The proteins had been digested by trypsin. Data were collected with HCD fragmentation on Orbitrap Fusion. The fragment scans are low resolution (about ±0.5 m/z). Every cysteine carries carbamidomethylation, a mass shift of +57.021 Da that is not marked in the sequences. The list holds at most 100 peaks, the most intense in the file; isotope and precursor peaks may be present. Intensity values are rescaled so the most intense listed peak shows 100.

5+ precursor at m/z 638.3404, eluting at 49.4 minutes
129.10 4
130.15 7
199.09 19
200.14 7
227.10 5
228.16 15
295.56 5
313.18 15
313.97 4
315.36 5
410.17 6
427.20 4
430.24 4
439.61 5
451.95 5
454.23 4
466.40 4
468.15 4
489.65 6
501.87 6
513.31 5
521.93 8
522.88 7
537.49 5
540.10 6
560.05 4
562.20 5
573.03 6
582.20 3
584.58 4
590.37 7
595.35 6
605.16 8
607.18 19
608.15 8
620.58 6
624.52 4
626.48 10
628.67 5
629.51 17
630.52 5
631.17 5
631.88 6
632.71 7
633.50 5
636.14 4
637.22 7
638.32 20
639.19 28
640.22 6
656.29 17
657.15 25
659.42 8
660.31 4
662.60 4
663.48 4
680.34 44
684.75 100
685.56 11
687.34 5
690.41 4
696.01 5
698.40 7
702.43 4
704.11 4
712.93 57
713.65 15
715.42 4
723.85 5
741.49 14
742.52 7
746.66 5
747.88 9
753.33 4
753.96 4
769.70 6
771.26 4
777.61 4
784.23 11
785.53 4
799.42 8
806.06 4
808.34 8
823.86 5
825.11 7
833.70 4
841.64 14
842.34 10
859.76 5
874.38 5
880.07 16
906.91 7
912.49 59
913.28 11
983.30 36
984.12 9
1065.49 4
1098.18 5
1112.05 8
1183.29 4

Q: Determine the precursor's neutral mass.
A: By the relation M = (m/z − 1.00728) × 5, M is 3186.666 Da.

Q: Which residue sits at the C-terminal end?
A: R, that is, arginine.

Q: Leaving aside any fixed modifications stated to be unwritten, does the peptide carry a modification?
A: None to report.

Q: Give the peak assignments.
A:
- 521.93: y10++
- 607.18: y12++
- 712.93: y14++
- 806.06: y16++
- 983.30: y19++
- 741.49: y21+++
- 784.23: y22+++
- 841.64: y24+++
- 880.07: y25+++
- 912.49: y26+++
- 228.16: b3
- 454.23: b5
- 626.48: b18+++
- 659.42: b19+++
- 313.18: a4

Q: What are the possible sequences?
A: {"GGIIIPDTAKEKPQEGEIVAVGPGARDEQGR": "98%"}

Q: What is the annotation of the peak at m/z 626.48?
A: The peak at m/z 626.48 is b18+++: the first 18 residues (GGIIIPDTAKEKPQEGEI), charge 3+.

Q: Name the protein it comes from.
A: Co-chaperonin GroES (groS, A0A2N9AI53), residues 44 to 74 (other genes whose proteins hold it: 1).

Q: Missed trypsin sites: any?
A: 2, located after K10 and R26.